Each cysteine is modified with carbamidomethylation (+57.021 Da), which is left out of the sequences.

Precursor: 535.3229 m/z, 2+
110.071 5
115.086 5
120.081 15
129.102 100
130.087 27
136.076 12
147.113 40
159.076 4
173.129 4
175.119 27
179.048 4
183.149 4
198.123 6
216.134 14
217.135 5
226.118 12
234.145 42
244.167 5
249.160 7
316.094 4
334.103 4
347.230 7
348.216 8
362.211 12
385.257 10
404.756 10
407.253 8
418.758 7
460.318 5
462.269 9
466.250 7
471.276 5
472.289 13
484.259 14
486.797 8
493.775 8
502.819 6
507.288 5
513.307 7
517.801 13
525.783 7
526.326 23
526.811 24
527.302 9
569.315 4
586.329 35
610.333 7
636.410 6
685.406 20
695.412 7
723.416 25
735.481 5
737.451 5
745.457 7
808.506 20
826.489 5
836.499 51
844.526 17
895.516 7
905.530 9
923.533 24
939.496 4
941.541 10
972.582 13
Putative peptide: PQVRELLSK (confidence 99%)
Chemical formula: C47H84N14O14 | Error: +2.0 ppm | Backbone bonds with an ion: 7 of 8 | Precursor neutral mass: 1068.631 Da | Residues whose order the peaks leave open: R4-E5
Annotated peaks:
  129.10 y1-H2O
  836.50 b7
  234.15 y2
  147.11 y1
  130.09 y1-NH3
  723.42 b6
  923.53 b8
  526.81 p-NH3 2+
  808.51 a7
  844.53 y7
  216.13 y2-H2O
  972.58 y8
  226.12 b2
  362.21 b6 2+
  462.27 b8 2+
  486.80 y8 2+
  745.46 y6
  418.76 b7 2+
  610.33 b5
  347.23 y3
  198.12 a2
  460.32 y4

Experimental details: The sample: run type: standard. Acquired with HCD fragmentation. Material: synthetic peptides.